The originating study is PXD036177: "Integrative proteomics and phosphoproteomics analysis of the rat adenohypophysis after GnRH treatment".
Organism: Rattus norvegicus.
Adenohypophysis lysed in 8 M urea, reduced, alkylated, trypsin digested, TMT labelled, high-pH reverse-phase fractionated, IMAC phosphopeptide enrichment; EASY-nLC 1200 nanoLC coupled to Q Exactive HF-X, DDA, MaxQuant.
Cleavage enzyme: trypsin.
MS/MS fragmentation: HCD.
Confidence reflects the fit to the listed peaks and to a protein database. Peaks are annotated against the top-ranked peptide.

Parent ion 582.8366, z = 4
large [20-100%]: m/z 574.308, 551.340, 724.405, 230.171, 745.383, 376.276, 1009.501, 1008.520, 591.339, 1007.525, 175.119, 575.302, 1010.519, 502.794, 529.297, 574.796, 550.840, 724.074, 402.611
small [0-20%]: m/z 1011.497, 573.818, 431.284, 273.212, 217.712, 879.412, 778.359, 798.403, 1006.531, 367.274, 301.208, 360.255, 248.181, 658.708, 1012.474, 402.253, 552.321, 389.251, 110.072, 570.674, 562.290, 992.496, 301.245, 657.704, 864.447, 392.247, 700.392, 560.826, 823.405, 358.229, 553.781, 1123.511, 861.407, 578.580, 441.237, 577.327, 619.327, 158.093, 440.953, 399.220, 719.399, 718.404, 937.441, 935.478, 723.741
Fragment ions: 230.171 intact tag; 358.229 b1+; 367.274 y2++; 376.276 y1+; 402.611 y4+++; 440.953 y5+++; 570.674 y8+++; 578.580 precursor-NH3++++; 619.327 b4+; 657.704 y11+++; 798.403 b10++; 1123.511 b8+
Peptide call: [TMT6plex]-QSSSPYEDK[TMT6plex]DK[TMT6plex]K[TMT6plex]
Match confidence: very likely
Next best: -
Chemical formula: C91[13C]16H174N20[15N]4O32 | Matched intensity: 16% | Order not shown by the fragments: P5-E7, K9-D10
Likely interfering peptide: [TMT6plex]-NSMSETLR (2+, m/z 583.81): 175.119 y1+; 389.251 y3+; 562.290 b3+; 778.359 b5+; 879.412 b6+; 992.496 b7+